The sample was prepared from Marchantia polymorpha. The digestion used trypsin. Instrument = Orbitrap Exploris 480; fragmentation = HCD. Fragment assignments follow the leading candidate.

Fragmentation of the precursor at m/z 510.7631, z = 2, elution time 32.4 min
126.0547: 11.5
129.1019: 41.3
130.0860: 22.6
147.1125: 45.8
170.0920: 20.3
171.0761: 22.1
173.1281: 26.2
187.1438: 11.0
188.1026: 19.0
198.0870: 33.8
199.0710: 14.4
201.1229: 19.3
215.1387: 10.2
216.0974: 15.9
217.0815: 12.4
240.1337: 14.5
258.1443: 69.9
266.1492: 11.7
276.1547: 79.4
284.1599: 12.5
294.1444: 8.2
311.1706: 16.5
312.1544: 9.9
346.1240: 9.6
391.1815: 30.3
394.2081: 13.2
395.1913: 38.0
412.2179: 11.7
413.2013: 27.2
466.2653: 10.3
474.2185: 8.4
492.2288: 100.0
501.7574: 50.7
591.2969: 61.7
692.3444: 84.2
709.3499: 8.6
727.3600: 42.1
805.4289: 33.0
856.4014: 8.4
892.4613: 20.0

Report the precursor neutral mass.
Take the m/z, subtract 1.00728, multiply what remains by 2, and you get 1019.512 Da.

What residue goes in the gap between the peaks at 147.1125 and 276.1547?
For a gap of 129.0422, the match is glutamate (E), with residue mass 129.0426.

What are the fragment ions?
y1 (147.1125); y2 (276.1547); y3 (391.1815); y4 (492.2288); y5 (591.2969); y6 (692.3444); y7 (805.4289); y8 (892.4613); b2 (216.0974); y1-H2O (129.1019); y1-NH3 (130.0860); y2-H2O (258.1443); y4-H2O (474.2185); y7-H2O++ (394.2081); b2-H2O (198.0870); b2-NH3 (199.0710); b3-H2O (311.1706); b3-NH3 (312.1544); b4-H2O (412.2179); b4-NH3 (413.2013); b7-H2O (727.3600); b8-H2O (856.4014); a2 (188.1026); prec-H2O++ (501.7574); internal SL-CO (173.1281); internal LT-CO (187.1438); internal SL (201.1229); internal LT (215.1387); internal TD (217.0815); internal TDE (346.1240)

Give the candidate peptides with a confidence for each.
QSLTVTDEK (very strong)

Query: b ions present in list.
b2.